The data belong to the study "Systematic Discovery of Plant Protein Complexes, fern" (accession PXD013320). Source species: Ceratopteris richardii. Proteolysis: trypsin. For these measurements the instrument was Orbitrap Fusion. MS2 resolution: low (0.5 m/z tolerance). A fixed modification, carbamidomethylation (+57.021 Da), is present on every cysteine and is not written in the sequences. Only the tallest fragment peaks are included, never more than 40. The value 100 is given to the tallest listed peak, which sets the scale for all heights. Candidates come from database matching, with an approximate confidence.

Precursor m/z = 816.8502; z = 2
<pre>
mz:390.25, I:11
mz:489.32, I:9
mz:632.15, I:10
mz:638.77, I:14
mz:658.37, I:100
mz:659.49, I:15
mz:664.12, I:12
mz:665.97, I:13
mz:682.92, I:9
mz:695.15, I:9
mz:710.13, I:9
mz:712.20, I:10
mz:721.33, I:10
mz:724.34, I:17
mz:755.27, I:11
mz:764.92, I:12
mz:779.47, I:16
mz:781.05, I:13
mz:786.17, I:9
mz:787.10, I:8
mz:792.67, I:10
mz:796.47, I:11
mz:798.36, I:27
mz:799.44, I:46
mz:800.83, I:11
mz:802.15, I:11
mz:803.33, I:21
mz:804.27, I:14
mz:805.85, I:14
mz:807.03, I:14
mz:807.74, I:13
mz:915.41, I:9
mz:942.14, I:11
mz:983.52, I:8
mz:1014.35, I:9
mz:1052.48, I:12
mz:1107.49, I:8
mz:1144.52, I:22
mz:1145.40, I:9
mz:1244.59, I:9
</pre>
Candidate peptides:
#1 M[+15.9949]LEVMDWGEYESK (prob. 90%)
PTMs: oxidation on M1
Formula: C71H105N15O25S2
Theoretical neutral mass: 1631.6847 Da
Error: +0.7 ppm
Bond coverage: 4 of 12
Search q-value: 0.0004
Source protein: adenylate kinase (KP509_13G038800, A0A8T2TKA4)
Location: 424-436
Species: Ceratopteris richardii
Precursor neutral mass: 1631.686 Da
Fragment matches: y9 1144.52, precursor-H2O^2+ 807.74, b3 390.25, y6 712.20, y9 iso1 1145.40, b4 489.32, b9 1107.49